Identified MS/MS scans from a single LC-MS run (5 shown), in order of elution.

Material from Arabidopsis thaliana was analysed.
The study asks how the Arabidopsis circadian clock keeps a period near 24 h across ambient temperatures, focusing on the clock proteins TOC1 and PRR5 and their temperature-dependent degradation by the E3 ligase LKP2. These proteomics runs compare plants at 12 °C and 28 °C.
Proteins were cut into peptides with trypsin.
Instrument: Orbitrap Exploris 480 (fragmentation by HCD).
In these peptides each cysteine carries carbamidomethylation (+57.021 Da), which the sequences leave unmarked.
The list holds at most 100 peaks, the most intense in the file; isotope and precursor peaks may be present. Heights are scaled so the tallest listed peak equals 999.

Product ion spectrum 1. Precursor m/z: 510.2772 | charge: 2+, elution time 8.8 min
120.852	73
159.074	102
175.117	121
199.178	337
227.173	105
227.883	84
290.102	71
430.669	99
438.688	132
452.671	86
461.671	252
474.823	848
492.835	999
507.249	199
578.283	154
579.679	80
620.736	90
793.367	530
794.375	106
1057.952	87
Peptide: IINTAGTSSR (90%)
Molecular formula: C41H74N14O16; Explained intensity: 34%
Explained peaks:
175.12 → y1
199.18 → a2
227.17 → b2
507.25 → y5
578.28 → y6
793.37 → y8
794.38 → y8+i

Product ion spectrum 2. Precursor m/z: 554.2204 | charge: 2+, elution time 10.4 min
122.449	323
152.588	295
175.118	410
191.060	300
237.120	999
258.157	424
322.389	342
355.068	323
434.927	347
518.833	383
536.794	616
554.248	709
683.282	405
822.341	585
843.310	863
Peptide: TYCGYCQR (90%)
Molecular formula: C45H66N14O15S2; Explained intensity: 37%
Explained peaks:
175.12 → y1
237.12 → a2
683.28 → y5
843.31 → y6

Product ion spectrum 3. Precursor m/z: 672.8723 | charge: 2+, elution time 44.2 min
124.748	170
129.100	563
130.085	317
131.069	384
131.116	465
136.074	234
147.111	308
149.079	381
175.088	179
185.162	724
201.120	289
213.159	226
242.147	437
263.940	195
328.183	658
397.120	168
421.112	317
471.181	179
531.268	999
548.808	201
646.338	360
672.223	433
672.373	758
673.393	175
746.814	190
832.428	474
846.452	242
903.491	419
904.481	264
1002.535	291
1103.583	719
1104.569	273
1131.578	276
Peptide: IQTGLTSLPESAK (90%)
Molecular formula: C58H101N15O21; Explained intensity: 36%
Explained peaks:
129.10 → y1-H2O
130.09 → y1-NH3
147.11 → y1
201.12 → y2-NH3
242.15 → b2
531.27 → y5
832.43 → y8
1002.54 → y10
1103.58 → y11

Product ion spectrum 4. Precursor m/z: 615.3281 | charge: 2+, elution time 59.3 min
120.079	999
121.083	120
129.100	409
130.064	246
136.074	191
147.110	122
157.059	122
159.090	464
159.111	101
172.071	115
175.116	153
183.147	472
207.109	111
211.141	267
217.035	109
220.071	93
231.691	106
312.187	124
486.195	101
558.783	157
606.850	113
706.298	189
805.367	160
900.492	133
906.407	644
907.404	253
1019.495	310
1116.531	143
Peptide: IPITVCWGQR (99%)
Molecular formula: C55H88N16O14S; Explained intensity: 47%
Explained peaks:
159.09 → W immonium
175.12 → y1
183.15 → a2
211.14 → b2
312.19 → int PIT
706.30 → y5
805.37 → y6
906.41 → y7
907.40 → y7+i
1019.50 → y8

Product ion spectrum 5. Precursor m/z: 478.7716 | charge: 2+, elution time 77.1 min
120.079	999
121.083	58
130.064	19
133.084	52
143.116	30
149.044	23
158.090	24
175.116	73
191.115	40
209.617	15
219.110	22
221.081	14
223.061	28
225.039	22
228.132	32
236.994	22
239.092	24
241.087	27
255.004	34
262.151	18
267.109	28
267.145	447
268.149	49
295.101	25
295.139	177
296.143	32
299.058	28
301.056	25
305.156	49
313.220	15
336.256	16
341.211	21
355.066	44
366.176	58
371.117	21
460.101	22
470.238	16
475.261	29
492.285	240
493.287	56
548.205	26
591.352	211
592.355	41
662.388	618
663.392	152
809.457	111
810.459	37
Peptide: FFAVGLFR (99%)
Molecular formula: C49H69N11O9; Explained intensity: 86%
Explained peaks:
120.08 → F immonium
121.08 → F immonium+i
158.09 → y1-NH3
175.12 → y1
191.12 → int FA-CO
219.11 → int FA
228.13 → int AVG
267.15 → a2
268.15 → a2+i
295.14 → b2
296.14 → b2+i
305.16 → y2-NH3
341.21 → int AVGL
366.18 → b3
475.26 → y4-NH3
492.29 → y4
493.29 → y4+i
591.35 → y5
592.36 → y5+i
662.39 → y6
663.39 → y6+i
809.46 → y7
810.46 → y7+i